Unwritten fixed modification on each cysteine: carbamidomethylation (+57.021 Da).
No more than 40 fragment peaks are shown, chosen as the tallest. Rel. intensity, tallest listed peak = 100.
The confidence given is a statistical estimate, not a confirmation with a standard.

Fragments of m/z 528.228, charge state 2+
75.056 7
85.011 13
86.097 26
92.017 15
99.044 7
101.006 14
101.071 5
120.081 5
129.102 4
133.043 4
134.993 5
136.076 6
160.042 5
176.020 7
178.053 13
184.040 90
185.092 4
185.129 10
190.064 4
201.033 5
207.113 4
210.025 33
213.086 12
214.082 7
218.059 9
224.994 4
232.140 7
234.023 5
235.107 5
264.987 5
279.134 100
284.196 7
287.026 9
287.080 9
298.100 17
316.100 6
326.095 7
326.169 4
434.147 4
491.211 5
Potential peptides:
#1 GCSFLPDPY [60%]
Measured neutral mass: 1054.441 Da
Identified fragments: 279.134 (y2), 491.211 (y4), 218.059 (b2), 287.080 (b3-H2O), 434.147 (b4-H2O), 190.064 (a2), 326.169 (internal-LPD), 86.097 (L/I immonium), 120.081 (F immonium), 133.043 (C(cam) immonium), 136.076 (Y immonium)

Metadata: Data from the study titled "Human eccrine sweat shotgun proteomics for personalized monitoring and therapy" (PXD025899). Species: Homo sapiens. Conditions of this sample: material: eccrine sweat; clinical group: healthy. The protein sample was treated with trypsin for digestion. Source instrument: Q Exactive Plus. Fragment peaks have been charge-reduced to 1+ wherever their charge could be determined.